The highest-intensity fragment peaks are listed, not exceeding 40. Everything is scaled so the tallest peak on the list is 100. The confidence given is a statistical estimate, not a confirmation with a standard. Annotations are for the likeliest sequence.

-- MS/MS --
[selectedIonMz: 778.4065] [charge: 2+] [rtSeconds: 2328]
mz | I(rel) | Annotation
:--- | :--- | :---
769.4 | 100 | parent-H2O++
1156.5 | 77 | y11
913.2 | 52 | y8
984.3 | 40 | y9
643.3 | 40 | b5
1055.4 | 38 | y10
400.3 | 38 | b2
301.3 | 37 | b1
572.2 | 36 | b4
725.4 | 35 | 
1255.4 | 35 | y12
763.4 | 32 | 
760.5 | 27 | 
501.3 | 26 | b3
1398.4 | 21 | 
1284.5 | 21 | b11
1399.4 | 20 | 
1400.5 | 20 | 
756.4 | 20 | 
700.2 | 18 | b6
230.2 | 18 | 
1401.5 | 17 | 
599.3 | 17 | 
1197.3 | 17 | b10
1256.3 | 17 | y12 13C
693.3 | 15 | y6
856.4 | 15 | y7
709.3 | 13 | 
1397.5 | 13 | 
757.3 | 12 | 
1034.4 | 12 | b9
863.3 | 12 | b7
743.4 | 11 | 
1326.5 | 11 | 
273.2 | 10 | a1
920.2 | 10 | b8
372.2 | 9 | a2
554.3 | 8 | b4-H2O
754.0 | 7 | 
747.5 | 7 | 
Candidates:
1) (tmt)-AVTAAGYGNYSPR	99%
Theoretical neutral mass: 1554.7993 Da
Precursor mass error: -0.6 ppm
Explained intensity: 69%
Cleavages seen: 11 of 12
Taxon: Mus musculus
Residues whose order the peaks leave open: P12-R13

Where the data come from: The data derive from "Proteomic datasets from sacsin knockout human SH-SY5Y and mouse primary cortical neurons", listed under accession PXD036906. The sample analysed here came from Mus musculus. Proteins were digested with trypsin. Ions fragmented via CID. Expect fragment mass errors of up to 0.5 m/z.